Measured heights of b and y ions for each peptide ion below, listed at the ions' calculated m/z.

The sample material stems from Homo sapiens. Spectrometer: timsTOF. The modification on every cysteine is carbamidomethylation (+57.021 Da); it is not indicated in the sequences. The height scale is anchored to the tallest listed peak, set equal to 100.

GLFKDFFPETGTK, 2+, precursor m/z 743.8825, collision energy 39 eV
318.181 13 b3
406.230 32 y4
446.276 23 b4
561.303 16 b5
632.325 100 y6
708.372 17 b6
779.393 51 y7
855.440 18 b7
926.462 9 y8
1041.489 44 y9
1081.535 32 b9
1169.584 17 y10
1316.652 14 y11

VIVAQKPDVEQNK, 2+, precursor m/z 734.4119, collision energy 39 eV
312.228 91 b3
383.265 49 b4
511.324 73 b5
518.257 96 y4
617.325 60 y5
732.352 95 y6
829.405 100 y7
957.500 59 y8
1085.559 19 y9
1156.596 27 y10
1255.664 12 y11

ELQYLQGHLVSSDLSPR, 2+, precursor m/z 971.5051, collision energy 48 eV
587.315 100 y5
761.379 62 y7
860.447 32 y8
973.531 48 y9
1082.563 52 b9
1167.612 38 y11
1181.631 46 b10

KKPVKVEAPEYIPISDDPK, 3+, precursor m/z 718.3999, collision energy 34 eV
244.166 38 y2
257.197 41 b2
359.193 47 y3
386.198 76 y7++
440.784 29 b8++
453.318 22 b4
524.271 44 y9++
553.832 33 b10++
561.251 33 y5
635.364 53 b11++
637.319 45 y11++
672.838 27 y12++
674.336 35 y6
680.482 37 b6
691.906 70 b12++
740.432 31 b13++
771.388 100 y7
809.524 29 b7
850.941 20 y15++
880.561 35 b8
884.472 30 y8
949.001 36 y17++
955.517 37 b17++
1013.049 44 y18++
1106.657 11 b10
1176.578 38 y10
1269.720 15 b11
1273.631 15 y11
1382.804 31 b12

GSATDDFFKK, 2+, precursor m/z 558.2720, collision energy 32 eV
275.208 71 y2
422.276 38 y3
569.345 45 y4
684.372 19 y5
799.398 74 y6
900.446 100 y7
969.431 27 b9
971.483 25 y8

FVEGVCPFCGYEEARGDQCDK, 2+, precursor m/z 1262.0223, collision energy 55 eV
433.208 53 b4
532.277 60 b5
550.229 100 y4
692.307 27 b6
1078.458 80 y9
1427.586 48 y12

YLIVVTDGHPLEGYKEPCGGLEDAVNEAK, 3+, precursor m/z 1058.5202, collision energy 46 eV
390.239 11 b3
461.235 55 y4
489.307 69 b4
588.376 45 b5
631.341 73 y6
746.368 28 y7
875.411 82 y8
907.970 68 b16++
998.531 79 b9
1045.516 96 y10
1102.537 93 y11
1150.075 68 b21++
1243.069 82 y23++
1272.110 100 b23++
1293.593 93 y24++
1343.127 42 y25++
1359.621 66 y13
1449.203 42 y27++

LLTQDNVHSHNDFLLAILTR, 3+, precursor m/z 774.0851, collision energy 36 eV
328.223 49 b3
389.251 14 y3
502.335 27 y4
573.372 16 y5
630.310 43 b11++
685.352 50 b6
686.456 70 y6
687.823 45 b12++
700.388 79 y12++
761.358 39 b13++
768.918 100 y13++
799.540 35 y7
818.452 47 y14++
874.442 36 b15++
875.473 68 y15++
909.960 35 b16++
921.479 27 b8
932.987 34 y16++
946.608 65 y8
997.016 52 y17++
1047.540 94 y18++
1061.635 18 y9
1104.082 28 y19++
1312.737 7 y11
1399.769 6 y12

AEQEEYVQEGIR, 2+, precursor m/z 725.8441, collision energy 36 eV
329.146 67 b3
458.188 63 b4
474.267 80 y4
587.231 55 b5
602.326 100 y5
701.394 60 y6
864.457 40 y7
993.500 64 y8
1122.543 41 y9

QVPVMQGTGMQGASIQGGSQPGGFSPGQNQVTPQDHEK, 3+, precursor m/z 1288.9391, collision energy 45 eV
555.296 58 b5
683.354 28 b6
739.355 76 y13++
782.871 99 y14++
854.400 54 y7
961.953 79 y18++
1029.486 16 b10
1290.607 100 y25++

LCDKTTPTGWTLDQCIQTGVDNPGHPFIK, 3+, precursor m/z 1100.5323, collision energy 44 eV
504.318 73 y4
631.298 31 b11++
795.451 37 y7
905.949 100 y16++
909.494 42 y8
1020.004 39 y18++
1024.521 38 y9
1160.541 44 b10
1291.129 53 y23++
1398.639 38 b25++
1489.699 40 b13